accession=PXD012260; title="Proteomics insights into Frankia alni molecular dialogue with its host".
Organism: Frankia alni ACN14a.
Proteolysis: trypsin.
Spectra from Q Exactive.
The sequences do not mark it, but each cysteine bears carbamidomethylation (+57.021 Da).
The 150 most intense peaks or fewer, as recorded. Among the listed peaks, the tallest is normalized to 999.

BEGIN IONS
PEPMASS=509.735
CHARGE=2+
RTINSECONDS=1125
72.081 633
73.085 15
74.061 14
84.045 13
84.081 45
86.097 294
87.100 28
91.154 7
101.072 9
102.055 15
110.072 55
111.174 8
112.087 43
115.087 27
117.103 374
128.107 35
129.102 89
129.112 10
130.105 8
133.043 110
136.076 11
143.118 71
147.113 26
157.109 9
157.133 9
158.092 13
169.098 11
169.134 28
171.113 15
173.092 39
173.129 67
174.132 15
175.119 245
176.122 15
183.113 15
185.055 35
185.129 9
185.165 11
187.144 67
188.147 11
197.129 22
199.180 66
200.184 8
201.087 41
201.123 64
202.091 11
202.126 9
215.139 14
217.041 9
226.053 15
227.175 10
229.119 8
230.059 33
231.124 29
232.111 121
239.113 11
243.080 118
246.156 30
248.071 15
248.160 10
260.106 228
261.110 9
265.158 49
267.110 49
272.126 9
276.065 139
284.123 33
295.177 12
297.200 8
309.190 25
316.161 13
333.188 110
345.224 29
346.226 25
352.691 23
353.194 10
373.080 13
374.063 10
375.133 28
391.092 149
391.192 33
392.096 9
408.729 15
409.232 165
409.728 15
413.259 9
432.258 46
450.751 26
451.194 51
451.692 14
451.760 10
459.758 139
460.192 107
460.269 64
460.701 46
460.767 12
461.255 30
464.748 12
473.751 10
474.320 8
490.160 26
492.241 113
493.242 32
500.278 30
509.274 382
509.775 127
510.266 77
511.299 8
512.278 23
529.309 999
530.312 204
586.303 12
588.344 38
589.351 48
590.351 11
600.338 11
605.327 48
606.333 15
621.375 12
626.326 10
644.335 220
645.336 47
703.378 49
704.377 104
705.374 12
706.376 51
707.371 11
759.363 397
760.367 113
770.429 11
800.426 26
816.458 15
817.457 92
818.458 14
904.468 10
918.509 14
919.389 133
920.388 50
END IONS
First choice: VCDDPVSAR (99%)
Elemental formula: C40H67N13O16S; Cleavages seen: 8 of 8; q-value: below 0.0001; Protein: Fatty acid synthase (Acyl-CoA synthase) (FRAAL4918, Q0RG30); Protein positions: 240-248; Neutral mass: 1017.455 Da
Peak identities:
529.309 y5
72.081 immonium V
759.363 y7
175.119 y1
260.106 b2
644.335 y6
530.312 y5 13C
391.092 int(CDD)
276.065 int(CD)
919.389 y8
232.111 a2
760.367 y7 13C
133.043 immonium C(cam)
333.188 y3
451.194 y8-H2O++
920.388 y8 13C
265.158 y5++
645.336 y6 13C
432.258 y4
112.087 immonium R-NH3
246.156 y2
375.133 b3
169.134 int(PV-CO)
490.160 b4
512.278 y5-NH3
197.129 int(PV)
176.122 y1 13C
248.071 int(CD-CO)
73.085 immonium V 13C
451.692 y8-H2O++ 13C
316.161 y3-NH3
158.092 y1-NH3
626.326 y6-H2O
129.112 immonium R
261.110 b2 13C
392.096 int(CDD) 13C
157.109 y1-H2O